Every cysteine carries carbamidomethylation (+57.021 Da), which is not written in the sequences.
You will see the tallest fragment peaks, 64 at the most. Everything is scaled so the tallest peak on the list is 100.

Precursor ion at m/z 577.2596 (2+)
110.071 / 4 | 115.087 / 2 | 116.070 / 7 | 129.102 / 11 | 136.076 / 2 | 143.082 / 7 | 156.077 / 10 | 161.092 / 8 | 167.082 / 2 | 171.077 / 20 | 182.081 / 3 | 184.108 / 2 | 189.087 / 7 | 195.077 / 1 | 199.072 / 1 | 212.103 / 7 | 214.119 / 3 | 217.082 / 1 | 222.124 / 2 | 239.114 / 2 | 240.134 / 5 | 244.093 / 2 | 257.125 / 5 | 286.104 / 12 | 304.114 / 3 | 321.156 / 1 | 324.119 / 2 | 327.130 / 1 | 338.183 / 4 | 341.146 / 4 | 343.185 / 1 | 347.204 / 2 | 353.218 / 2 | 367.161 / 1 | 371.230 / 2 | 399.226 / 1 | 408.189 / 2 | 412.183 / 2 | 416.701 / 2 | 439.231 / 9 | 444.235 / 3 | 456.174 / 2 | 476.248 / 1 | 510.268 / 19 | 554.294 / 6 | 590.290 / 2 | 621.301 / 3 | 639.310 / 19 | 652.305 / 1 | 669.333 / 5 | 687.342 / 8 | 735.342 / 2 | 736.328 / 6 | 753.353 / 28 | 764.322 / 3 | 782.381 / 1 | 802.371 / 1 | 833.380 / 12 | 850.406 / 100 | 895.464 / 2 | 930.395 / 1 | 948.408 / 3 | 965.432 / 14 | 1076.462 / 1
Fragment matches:
ion	m/z
y1 +Y	182.081
y2 +R	338.183
y3 +T	439.231
y4 +A	510.268
y5 +E	639.310
y6 +N	753.353
y7 +P	850.406
y8 +D	965.432
b2 +ST	189.087
b3 +D	304.114
y2-NH3	321.156
y5-H2O	621.301
y6-H2O	735.342
y6-NH3	736.328
y7-NH3	833.380
y7-H2O 2+	416.701
y8-NH3	948.408
b2-H2O	171.077
b3-H2O	286.104
a2	161.092
internal-PN-CO	184.108
internal-TD-H2O	199.072
internal-PN	212.103
internal-TD	217.082
internal-NE	244.093
internal-DPN	327.130
internal-PNE	341.146
internal-PNEA	412.183
internal-DPNE	456.174
internal-PNEATR	669.333
Y immonium	136.076
Candidates, best first:
1) STDPNEATRY | 99%
Formula: C47H72N14O20; Calculated monoisotopic mass: 1152.5047 Da; Matched intensity: 75%; Bonds covered: 8 of 9; From protein: Mitochondrial import receptor subunit tomm-70 (tomm-70, Q02335)

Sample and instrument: organism=Caenorhabditis elegans. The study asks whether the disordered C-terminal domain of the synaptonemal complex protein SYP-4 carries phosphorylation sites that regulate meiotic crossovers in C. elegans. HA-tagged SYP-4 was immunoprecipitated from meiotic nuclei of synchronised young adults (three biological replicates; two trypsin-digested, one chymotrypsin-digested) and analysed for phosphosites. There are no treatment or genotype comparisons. Meiotic nuclei isolated from young adults; anti-HA immunoprecipitation of SYP-4::HA, SDS-PAGE, in-gel trypsin or chymotrypsin digestion; nanoLC C18 (HSS T3) coupled to Orbitrap Fusion Lumos, positive mode, data-dependent MS/MS; Mascot search with phospho (STY). Sample details: strain: syp-4::ha(ie29); gfp::cosa-1(meIs8); genotype: HA-tagged SYP-4, GFP-tagged COSA-1; material: meiotic nuclei from germline; time: young adult (48 hours after L1); medium: peptone-enriched nematode growth medium with E. coli OP50; treatment: bait: anti-HA antibody (SYP-4::HA); extract: anti-HA immunoprecipitation, in-gel digestion. Enzyme used for proteolysis: chymotrypsin.